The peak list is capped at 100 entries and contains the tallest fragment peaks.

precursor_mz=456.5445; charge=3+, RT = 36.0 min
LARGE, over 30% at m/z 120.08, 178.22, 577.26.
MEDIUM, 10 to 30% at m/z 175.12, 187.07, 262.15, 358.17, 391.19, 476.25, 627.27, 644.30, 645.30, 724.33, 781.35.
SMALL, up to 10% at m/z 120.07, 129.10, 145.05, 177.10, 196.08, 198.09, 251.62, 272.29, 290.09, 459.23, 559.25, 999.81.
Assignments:
175.12,y1
262.15,y2
391.19,y3
577.26,y5
724.33,y6
781.35,y7
358.17,b2
459.23,b3
644.30,b5
251.62,y4-H2O^2
559.25,y5-H2O
627.27,b5-NH3
187.07,int. GE
120.08,immonium F
Best match: K(gg)DTQGFGEESR (99%)
Chemical formula: C55H86N18O23
Mass error: +0.3 ppm
Explained intensity: 70%
Backbone bonds with an ion: 8 of 10
Protein: Small integral membrane protein 7 (SMIM7, Q9BQ49)
Residues whose order the peaks leave open: K1-D2, G7-E8

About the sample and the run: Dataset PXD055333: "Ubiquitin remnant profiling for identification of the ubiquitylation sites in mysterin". The sample was obtained from Homo sapiens. Protease used: trypsin. MS instrument: Orbitrap Fusion Lumos | fragmentation: HCD.